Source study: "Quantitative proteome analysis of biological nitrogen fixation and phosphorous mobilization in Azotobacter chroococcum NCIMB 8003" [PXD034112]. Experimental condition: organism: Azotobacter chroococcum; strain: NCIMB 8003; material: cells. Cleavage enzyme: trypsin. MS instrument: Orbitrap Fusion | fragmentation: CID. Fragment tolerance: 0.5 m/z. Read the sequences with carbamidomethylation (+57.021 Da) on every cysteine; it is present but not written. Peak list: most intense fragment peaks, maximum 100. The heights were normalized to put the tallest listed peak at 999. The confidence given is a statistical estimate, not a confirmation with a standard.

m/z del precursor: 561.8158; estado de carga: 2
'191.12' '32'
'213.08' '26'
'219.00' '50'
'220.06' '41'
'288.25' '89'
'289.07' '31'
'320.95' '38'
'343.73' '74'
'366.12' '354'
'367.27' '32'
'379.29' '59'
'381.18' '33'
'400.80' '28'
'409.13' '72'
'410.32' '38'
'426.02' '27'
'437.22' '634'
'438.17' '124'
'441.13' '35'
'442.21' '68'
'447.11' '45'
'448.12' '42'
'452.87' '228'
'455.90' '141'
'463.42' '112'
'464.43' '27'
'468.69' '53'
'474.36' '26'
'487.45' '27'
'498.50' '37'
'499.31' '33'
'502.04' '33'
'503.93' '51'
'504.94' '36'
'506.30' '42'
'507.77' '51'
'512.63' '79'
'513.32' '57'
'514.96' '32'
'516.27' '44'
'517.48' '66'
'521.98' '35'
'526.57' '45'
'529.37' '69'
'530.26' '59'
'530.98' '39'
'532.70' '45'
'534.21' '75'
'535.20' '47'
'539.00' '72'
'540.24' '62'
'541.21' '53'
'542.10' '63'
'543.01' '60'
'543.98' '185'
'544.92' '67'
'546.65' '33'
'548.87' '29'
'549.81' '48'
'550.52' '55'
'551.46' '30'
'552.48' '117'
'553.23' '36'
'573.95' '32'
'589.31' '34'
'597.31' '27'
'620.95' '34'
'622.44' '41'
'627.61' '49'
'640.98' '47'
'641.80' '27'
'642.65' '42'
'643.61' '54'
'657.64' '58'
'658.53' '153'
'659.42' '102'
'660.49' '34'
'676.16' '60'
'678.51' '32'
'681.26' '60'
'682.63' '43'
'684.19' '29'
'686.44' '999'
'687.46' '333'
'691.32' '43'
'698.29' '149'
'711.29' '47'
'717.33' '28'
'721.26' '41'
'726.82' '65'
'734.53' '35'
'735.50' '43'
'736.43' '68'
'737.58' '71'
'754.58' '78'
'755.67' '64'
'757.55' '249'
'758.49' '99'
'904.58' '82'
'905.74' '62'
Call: AFFAPFPGIR
Est. probability: 99%
PTMs: none | Theoretical neutral mass: 1121.6022 Da | Bonds covered: 5 of 9 | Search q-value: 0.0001 | Precursor neutral mass: 1121.617 Da
Annotated peaks:
- a2, 191.12
- y2, 288.25
- b3, 366.12
- b3 M+1, 367.27
- b4, 437.22
- b4 M+1, 438.17
- y8^2, 452.87
- b5-H2O, 516.27
- b5, 534.21
- y6, 686.44
- y6 M+1, 687.46
- y7, 757.55
- y7 M+1, 758.49
- y8, 904.58